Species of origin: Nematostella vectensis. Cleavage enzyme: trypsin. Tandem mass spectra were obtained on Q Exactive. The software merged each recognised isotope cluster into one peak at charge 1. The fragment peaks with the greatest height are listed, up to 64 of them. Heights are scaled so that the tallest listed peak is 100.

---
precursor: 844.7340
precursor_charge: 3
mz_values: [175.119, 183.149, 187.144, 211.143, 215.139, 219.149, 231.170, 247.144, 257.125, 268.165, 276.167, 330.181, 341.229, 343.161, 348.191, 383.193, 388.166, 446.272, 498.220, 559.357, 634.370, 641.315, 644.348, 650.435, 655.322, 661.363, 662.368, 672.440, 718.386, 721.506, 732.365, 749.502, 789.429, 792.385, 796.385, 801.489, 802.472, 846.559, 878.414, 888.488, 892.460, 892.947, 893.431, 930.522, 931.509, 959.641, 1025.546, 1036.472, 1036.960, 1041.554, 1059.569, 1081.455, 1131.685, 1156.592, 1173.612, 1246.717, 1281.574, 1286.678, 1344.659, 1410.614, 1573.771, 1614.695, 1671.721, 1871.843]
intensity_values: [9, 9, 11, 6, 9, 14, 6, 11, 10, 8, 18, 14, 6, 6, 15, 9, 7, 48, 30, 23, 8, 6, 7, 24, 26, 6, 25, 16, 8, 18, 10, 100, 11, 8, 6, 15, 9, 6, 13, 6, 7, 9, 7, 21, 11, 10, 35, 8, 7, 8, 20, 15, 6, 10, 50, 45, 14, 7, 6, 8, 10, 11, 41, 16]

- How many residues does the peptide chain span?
  Residues: 23.

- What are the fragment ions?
  y2 257.125
y3 388.166
y6 655.322
y7 792.385
y9 1081.455
y11 1281.574
y12 1410.614
y14 1614.695
y15 1671.721
y17 1871.843
y19++ 1036.472
b2 247.144
b3 348.191
b6 661.363
b3-H2O 330.181
a2 219.149
PAV internal 268.165

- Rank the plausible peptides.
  {"VFTLAESLGGFESLC(+57.02)EHPAVMTH": 0.99}

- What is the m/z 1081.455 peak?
  The ion y9 gives the peak at m/z 1081.455; it corresponds to the last 9 residues (CEHPAVMTH), charge 1+.

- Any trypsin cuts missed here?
  None were missed.